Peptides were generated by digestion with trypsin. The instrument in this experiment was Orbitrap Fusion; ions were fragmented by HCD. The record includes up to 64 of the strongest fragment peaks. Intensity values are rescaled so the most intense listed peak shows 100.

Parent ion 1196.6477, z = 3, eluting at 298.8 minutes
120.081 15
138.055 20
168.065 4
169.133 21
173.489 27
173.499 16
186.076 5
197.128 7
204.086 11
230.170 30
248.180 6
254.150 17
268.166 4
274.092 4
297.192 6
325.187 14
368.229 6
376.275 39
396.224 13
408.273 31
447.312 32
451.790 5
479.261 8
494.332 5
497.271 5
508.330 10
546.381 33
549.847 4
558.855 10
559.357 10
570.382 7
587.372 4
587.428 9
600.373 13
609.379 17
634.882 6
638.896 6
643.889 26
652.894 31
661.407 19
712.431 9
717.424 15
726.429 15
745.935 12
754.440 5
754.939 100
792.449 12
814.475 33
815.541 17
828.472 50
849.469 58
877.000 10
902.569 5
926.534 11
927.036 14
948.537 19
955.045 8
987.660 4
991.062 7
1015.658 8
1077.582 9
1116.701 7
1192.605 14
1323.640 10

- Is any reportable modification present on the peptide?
  Yes, the peptide carries a TMT 6/10/11-plex tag on the N-terminus, a TMT 6/10/11-plex tag on K1 and a TMT 6/10/11-plex tag on K28.

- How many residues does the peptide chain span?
  Residues: 28.

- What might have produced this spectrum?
  1. [TMT6plex]-K[TMT6plex]LDSLTTSFGFPVGAATLMDEVGMDVAK[TMT6plex] | firm

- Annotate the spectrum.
  120.081	immonium F
169.133	internal PV-CO
197.128	internal PV
230.170	whole tag
254.150	internal PVG
325.187	internal PVGA
376.275	y1
396.224	internal PVGAA
408.273	b3 2+
447.312	y2
451.790	b4 2+
497.271	internal PVGAAT
508.330	b5 2+
546.381	y3
549.847	b6-H2O 2+
558.855	b6 2+
559.357	b6 2+ 13C
587.428	b1
600.373	b7-H2O 2+
609.379	b7 2+
643.889	b8-H2O 2+
652.894	b8 2+
661.407	y4
717.424	b9-H2O 2+
726.429	b9 2+
745.935	b10-H2O 2+
754.939	b10 2+
792.449	y5
815.541	b3
828.472	b11 2+
849.469	y6
877.000	b12 2+
902.569	b4
926.534	b13 2+
927.036	b13 2+ 13C
948.537	y7
955.045	b14 2+
987.660	a5
1015.658	b5
1077.582	y8
1116.701	b6
1192.605	y9
1323.640	y10

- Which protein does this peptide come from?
  Trifunctional enzyme subunit alpha, mitochondrial (HADHA, Q29554), residues 570 to 597; it is shared, with other genes numbering 17.

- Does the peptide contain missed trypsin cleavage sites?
  1: after K1.

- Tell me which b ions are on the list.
  b1, b3, b4, b5, b6, b7, b8, b9, b10, b11, b12, b13 and b14.

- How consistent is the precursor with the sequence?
  The deviation from the calculated m/z of 1196.6485 is -0.6 ppm.